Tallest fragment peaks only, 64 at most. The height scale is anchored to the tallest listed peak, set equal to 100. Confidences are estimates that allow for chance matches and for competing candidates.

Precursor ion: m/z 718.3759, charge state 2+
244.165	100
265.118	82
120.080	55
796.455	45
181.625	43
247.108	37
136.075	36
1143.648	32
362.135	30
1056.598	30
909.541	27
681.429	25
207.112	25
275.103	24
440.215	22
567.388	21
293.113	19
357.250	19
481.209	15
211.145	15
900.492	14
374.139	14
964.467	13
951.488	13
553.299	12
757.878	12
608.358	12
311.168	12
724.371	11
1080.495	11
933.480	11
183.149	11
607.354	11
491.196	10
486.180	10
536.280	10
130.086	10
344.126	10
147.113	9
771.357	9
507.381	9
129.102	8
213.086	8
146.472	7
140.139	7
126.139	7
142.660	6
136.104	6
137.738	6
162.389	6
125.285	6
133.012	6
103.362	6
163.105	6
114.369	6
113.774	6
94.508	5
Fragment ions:
y1 +K 147.113
y2 +P 244.165
y3 +L 357.250
y5 +PL 567.388
y6 +N 681.429
y7 +D 796.455
y8 +L 909.541
y10 +SF 1143.648
b2 +EY 293.113
y1-18 129.102
y1-17 130.086
b2-18 275.103
b3-18 362.135
a2 265.118
internal PL-28 183.149
internal PL 211.145
internal LDNP 440.215
immonium F 120.080
immonium Y 136.075
Proposed peptide: EYSFLDNPLLPK (almost certain, 99%)
PTMs: none
Formula: C68H102N14O20
Calculated mass: 1434.7395 Da
Matched intensity: 57%
Bond coverage: 8 of 11
Residues the ladder does not order: E1-Y2, S3-F4, P8-L9

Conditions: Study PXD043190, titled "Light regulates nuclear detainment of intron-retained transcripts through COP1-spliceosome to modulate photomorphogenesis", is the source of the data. The material is from Arabidopsis thaliana. The protease here was trypsin. MS2 spectra: HCD, acquired on Orbitrap Fusion.